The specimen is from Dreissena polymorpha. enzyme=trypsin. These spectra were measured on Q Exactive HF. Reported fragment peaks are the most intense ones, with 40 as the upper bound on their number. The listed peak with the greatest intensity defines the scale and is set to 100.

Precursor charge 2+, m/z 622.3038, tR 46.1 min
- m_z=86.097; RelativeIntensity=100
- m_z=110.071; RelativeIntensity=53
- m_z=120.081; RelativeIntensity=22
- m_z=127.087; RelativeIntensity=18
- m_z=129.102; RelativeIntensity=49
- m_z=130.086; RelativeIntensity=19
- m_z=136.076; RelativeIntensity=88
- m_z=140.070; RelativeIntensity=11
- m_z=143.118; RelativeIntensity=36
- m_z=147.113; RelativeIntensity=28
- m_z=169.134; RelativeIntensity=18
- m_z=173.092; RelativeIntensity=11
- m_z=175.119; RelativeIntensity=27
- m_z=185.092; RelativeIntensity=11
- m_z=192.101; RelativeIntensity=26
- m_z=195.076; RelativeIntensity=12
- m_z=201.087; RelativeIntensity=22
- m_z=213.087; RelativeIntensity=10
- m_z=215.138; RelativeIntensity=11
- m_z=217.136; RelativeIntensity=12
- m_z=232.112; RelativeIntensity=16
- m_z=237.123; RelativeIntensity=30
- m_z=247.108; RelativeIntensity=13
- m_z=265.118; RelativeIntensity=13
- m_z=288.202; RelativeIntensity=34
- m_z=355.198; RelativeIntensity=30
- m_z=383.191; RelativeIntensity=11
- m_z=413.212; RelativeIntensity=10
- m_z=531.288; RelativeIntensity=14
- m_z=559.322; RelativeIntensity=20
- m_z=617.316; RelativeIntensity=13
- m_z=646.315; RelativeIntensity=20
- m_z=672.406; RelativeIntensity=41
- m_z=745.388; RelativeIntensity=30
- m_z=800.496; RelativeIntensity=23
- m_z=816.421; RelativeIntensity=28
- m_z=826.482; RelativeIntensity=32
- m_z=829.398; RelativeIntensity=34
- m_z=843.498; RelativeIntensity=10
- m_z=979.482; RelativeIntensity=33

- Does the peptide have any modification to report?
  No modification to report.

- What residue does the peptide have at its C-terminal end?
  Arginine, R.

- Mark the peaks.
  y1 +R = 175.119; y2 +L = 288.202; y4 +QD = 531.288; y5 +D = 646.315; y6 +V = 745.388; y7 +A = 816.421; y8 +Y = 979.482; b2 +YT = 265.118; b2-H2O = 247.108; a2 = 237.123; imm L/I = 86.097; imm Y = 136.076

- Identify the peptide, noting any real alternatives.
  YTYAVDQDLR [0.99]

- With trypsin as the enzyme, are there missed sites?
  No missed cleavages.

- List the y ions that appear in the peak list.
  y1, y2, y4, y5, y6, y7 and y8.